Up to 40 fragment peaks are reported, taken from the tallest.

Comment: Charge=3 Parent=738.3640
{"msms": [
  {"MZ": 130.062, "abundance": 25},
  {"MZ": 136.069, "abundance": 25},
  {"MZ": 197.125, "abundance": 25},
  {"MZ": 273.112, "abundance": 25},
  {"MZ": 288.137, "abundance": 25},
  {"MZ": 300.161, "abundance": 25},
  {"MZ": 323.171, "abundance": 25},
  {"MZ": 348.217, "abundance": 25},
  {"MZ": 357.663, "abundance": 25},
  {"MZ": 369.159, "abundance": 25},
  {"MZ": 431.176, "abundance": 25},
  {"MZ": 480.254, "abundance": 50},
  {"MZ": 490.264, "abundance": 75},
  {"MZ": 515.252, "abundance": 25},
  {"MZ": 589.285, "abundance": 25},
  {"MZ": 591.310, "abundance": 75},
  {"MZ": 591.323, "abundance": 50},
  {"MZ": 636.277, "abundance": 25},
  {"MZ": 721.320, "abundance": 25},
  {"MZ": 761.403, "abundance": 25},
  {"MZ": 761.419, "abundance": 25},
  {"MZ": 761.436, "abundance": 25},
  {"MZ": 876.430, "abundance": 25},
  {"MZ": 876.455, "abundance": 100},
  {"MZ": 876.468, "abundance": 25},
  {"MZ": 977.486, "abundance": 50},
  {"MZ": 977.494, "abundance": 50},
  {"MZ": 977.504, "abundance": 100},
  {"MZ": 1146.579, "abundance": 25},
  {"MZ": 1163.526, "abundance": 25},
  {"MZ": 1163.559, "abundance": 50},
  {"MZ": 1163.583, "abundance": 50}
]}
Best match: ESSTGTWTTVWTDGLTSLDR - good
Calculated mass: 2212.0284 Da; Precursor mass error: +18.9 ppm; Intensity explained: 25%; Backbone bonds with an ion: 6 of 19; From protein: Ribulose bisphosphate carboxylase large chain (rbcL, P00877); Residues: 60-79; Taxon: Chlamydomonas reinhardtii; Measured neutral mass: 2212.070 Da; Specificity: one end was not made by the enzyme; Order taken from the database: E1-V10, G14-L15, S17-R20
Labelled peaks:
490.264: y4+
591.310: y5+
761.419: y7+
876.430: y8+
977.486: y9+
1163.559: y10+

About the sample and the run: Species of origin: Chlamydomonas reinhardtii. Cleavage enzyme: trypsin. Analysis was carried out on TripleTOF 5600.